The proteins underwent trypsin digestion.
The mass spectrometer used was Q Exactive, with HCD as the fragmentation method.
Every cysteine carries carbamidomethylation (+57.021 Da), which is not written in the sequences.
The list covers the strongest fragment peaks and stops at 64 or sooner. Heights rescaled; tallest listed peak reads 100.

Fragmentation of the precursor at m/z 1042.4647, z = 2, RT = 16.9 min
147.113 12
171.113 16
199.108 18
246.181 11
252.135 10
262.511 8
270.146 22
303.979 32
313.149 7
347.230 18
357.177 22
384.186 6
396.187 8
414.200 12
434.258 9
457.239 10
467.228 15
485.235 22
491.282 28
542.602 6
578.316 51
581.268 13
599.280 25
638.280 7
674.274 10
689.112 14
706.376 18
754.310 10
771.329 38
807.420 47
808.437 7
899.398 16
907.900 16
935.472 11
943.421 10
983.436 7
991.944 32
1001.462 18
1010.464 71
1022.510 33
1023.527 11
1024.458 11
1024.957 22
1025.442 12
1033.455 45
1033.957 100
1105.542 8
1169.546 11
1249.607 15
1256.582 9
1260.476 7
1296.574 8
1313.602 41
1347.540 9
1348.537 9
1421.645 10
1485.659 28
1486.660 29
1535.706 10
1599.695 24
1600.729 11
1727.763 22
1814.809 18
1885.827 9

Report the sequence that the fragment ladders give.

For precursor m/z 1042.4647 and charge 2+: neutral mass 2082.915 Da.

For the y series, read from the C-terminus and start from water plus a proton (19.018):
y1 147.113: +128.095 = K
y2 246.181: +99.068 = V
y3 347.230: +101.049 = T
y4 434.258: +87.028 = S
y5 491.282: +57.024 = G
y6 578.316: +87.034 = S
y7 706.376: +128.060 = Q
y8 807.420: +101.044 = T
y9 935.472: +128.052 = Q
y10 1022.510: +87.038 = S
y11 1169.546: +147.036 = M(+15.99)
y12 1256.582: +87.036 = S
y13 1313.602: +57.020 = G
y15 1485.659: +172.057 = a gap (could be D + G, in either order)
y16 1599.695: +114.036 = N
y? 1727.763: +128.068 = a gap (could be Q, or A + G, in either order)
y? 1814.809: +87.046 = S
y? 1885.827: +71.018 = A
Gap from the last y ion to MH+: 198.10 = a gap (could be P + T, in either order)

b ladder from the N-terminus, baseline proton = 1.007:
b2 199.108: +198.101 = a gap (could be P + T, in either order)
b3 270.146: +71.038 = A
b4 357.177: +87.031 = S
b5 414.200: +57.023 = G
b6 485.235: +71.035 = A
b7 599.280: +114.045 = N
b9 771.329: +172.049 = a gap (could be D + G, in either order)

Combined: {198.101}ASGAN{172.049}GSM(+15.99)SQTQSGSTVK. These steps give only the mass of each gap.

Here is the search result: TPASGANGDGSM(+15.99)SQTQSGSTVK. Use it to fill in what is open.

TP accounts for the 198.101 gap (calc. 198.100).
GD accounts for the 172.049 gap (calc. 172.048).
Whole peptide: calculated 2082.912 Da, measured 2082.915.

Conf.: 0.99
Fragment assignments: 147.113 y1 | 246.181 y2 | 347.230 y3 | 434.258 y4 | 491.282 y5 | 578.316 y6 | 706.376 y7 | 807.420 y8 | 935.472 y9 | 1022.510 y10 | 1169.546 y11 | 1256.582 y12 | 1313.602 y13 | 1485.659 y15 | 1599.695 y16 | 1727.763 y18 | 1814.809 y19 | 907.900 y19(2+) | 1885.827 y20 | 943.421 y20(2+) | 991.944 y21(2+) | 199.108 b2 | 270.146 b3 | 357.177 b4 | 414.200 b5 | 485.235 b6 | 599.280 b7 | 771.329 b9 | 1249.607 y13-CH4SO | 1296.574 y13-NH3 | 1421.645 y15-CH4SO | 1535.706 y16-CH4SO | 899.398 y19-NH3(2+) | 983.436 y21-NH3(2+) | 252.135 b3-H2O | 396.187 b5-H2O | 467.228 b6-H2O | 581.268 b7-H2O | 638.280 b8-H2O | 754.310 b9-NH3 | 1260.476 b14-NH3 | 171.113 a2 | 457.239 a6 | 1010.464 precursor-CH4SO(2+) | 1033.455 precursor-H2O(2+) | 1033.957 precursor-NH3(2+) | 313.149 internal PASG | 384.186 internal PASGA | 1486.660 y15 M+1